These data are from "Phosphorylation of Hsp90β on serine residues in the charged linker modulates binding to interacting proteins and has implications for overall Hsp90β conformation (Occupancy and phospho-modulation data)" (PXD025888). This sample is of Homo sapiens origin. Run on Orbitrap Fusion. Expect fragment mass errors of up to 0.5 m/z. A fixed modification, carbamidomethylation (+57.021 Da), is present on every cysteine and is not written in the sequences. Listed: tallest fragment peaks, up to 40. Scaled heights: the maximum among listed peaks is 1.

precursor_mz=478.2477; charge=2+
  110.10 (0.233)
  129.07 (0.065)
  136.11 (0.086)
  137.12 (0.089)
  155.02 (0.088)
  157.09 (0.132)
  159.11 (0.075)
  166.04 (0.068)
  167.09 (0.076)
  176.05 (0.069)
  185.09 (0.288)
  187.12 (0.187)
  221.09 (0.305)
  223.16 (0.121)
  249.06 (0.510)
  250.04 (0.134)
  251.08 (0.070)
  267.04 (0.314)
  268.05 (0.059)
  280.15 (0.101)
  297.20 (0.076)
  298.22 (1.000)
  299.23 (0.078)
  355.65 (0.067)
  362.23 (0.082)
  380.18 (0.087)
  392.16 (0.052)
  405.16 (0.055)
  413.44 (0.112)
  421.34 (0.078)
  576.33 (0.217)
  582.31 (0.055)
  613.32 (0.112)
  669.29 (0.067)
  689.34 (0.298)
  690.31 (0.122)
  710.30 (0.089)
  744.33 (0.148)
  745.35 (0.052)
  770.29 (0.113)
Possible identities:
* EHIYDLR[Label:13C(6)15N(4)] (99%)
Chemical formula: C36[13C]6H64N8[15N]4O13 | Bond coverage: 4 of 6 | Taxon: Homo sapiens | Precursor neutral mass: 954.481 Da | Residues whose order the peaks leave open: E1-H2, Y4-D5
Annotation:
298.22	y(2)
249.06	b(2)-H2O
267.04	b(2)
689.34	y(5)
185.09	y(1)
110.10	immonium H
576.33	y(4)
690.31	y(5) M+1
280.15	y(2)-H2O
380.18	b(3)
136.11	immonium Y
362.23	b(3)-H2O
167.09	y(1)-H2O